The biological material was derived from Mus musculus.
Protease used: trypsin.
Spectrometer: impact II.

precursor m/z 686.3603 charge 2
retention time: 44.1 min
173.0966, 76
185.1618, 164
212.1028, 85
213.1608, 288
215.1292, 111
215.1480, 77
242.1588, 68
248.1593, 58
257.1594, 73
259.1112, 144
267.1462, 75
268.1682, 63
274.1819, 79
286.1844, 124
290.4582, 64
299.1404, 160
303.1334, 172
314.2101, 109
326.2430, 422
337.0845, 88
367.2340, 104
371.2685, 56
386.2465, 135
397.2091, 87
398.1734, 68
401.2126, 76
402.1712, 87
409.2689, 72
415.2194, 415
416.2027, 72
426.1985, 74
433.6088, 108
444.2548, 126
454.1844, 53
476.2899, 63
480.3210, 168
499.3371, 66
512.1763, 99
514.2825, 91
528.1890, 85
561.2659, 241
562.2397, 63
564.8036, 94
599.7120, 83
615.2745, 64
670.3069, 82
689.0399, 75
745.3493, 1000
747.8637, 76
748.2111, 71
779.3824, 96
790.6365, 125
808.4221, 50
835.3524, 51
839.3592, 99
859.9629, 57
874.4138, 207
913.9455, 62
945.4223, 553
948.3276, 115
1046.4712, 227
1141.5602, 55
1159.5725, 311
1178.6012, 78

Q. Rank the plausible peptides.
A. IVLTAEPSGDDVR
Reliability: near certain

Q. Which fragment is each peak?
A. 185.1618 a2 | 213.1608 b2 | 257.1594 y2-NH3 | 274.1819 y2 | 314.2101 internal VLT | 326.2430 b3 | 415.2194 internal LTAE | 480.3210 b5-H2O | 561.2659 y5 | 745.3493 y7 | 945.4223 y9 | 1046.4712 y10 | 1141.5602 y11-H2O | 1159.5725 y11

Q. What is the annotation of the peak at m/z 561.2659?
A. The ion observed at m/z 561.2659 is y5. It represents the last 5 residues (GDDVR), charge 1+.

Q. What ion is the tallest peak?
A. At m/z 745.3493 the ion is y7, which denotes the last 7 residues (PSGDDVR), charge 1+.

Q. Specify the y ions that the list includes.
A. y2, y5, y7, y9, y10 and y11.

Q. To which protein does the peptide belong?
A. Collagen alpha-3(VI) chain (Col6a3, E9PWQ3), residues 1134 to 1146.